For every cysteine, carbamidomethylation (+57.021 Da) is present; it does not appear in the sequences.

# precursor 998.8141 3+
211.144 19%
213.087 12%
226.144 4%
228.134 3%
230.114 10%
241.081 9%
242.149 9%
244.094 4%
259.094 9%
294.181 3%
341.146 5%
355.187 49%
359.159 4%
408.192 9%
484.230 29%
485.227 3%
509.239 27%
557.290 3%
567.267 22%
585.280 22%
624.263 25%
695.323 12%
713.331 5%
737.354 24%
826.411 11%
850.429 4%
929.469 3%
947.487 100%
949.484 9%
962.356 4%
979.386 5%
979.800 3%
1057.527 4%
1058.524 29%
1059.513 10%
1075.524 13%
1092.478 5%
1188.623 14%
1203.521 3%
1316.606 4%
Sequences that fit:
  LLEETQLDMNEFDN[Deamidated]LLQPIIDTCTK: likely
  LLEETQLDMN[Deamidated]EFDNLLQPIIDTCTK: long shot
  LLEETQ[Deamidated]LDMNEFDNLLQPIIDTCTK: long shot
  LLEETQLDMNEFDNLLQPIIDTCTK at M+1: long shot
Organism: Homo sapiens
Neutral mass: 2993.420 Da
Peak assignments for the first candidate: 947.49 (y8), 1058.52 (y9-NH3), 509.24 (y4), 624.26 (y5), 737.35 (y6), 211.14 (internal-PI), 1188.62 (y10), 1075.52 (y9), 230.11 (internal-TQ), 241.08 (internal-EE-H2O), 242.15 (internal-QL), 259.09 (internal-EE), 408.19 (y3), 341.15 (internal-ETQ-H2O), 359.16 (internal-ETQ), 1057.53 (y9-H2O), 1316.61 (b11), 244.09 (internal-NE), 850.43 (y7), 929.47 (y8-H2O)

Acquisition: Source species: Homo sapiens. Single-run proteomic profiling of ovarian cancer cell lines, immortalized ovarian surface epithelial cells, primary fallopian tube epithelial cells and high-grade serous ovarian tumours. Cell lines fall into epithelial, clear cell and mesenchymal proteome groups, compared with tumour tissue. Conditions of this sample: material: cell line; strain: OVCAR5. Proteins were subjected to digestion with trypsin. Fragmentation | HCD.